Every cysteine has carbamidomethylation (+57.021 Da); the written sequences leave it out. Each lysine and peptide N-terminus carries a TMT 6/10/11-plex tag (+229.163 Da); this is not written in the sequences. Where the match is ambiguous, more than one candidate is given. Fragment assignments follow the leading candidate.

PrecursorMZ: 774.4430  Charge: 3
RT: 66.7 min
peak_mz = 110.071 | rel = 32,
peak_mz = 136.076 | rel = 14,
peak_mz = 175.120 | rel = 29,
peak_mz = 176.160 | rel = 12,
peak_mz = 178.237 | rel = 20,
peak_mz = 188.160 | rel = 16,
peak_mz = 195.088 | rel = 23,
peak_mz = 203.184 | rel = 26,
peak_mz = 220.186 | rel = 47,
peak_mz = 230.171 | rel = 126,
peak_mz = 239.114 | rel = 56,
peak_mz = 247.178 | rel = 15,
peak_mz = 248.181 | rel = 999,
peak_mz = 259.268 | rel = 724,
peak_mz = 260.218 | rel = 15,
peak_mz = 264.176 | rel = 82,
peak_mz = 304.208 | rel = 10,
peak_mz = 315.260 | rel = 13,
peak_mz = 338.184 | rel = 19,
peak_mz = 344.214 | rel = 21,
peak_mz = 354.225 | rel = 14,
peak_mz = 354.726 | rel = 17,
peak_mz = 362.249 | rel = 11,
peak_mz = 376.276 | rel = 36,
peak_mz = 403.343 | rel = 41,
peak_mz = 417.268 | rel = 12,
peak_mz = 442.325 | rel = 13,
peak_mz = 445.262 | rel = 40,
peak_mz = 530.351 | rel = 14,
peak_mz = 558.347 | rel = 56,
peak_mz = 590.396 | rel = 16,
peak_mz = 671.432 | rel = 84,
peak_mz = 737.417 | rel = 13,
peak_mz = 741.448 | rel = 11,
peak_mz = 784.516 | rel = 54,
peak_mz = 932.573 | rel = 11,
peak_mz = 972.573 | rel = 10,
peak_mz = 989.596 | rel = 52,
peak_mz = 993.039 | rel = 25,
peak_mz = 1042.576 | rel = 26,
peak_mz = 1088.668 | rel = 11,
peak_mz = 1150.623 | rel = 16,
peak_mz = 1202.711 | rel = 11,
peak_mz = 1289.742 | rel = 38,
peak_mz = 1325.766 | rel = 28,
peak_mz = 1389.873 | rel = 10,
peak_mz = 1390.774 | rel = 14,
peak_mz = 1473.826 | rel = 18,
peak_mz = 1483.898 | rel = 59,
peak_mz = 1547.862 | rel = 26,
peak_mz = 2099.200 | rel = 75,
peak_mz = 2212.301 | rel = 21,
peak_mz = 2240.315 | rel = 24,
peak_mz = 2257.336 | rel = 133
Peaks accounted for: y1 = 175.120, tag ion = 230.171, b1 = 344.214, a2 = 417.268, b2 = 445.262, a3 = 530.351, b3 = 558.347, b4 = 671.432, b5 = 784.516, y6 = 932.573, y7-NH3 = 972.573, y7 = 989.596, y8 = 1088.668, y9 = 1202.711, y10 = 1289.742, b11-CH4SO = 1325.766, y12-CH4SO = 1473.826
Candidates:
1. NTILIM(ox)TSNVGASELKR 90%
Molecular formula: C94[13C]8H179N25[15N]2O31S; Precursor error: -5.1 ppm; Explained intensity: 18%; Source protein: Negative regulator of genetic competence ClpC/MecB (clpC, P37571); Position in protein: 651-667; Taxon: Bacillus subtilis; Order not fixed by the main ion series: M6-T7, A12-K16

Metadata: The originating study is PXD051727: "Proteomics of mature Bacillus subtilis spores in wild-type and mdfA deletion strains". Organism of origin: Bacillus subtilis PY79. Sample conditions: strain: PY79; material: mature spores; extract: high pH reversed-phase peptide fraction; fraction: 8. Protein digestion was performed with trypsin. Instrument of acquisition: Orbitrap Fusion.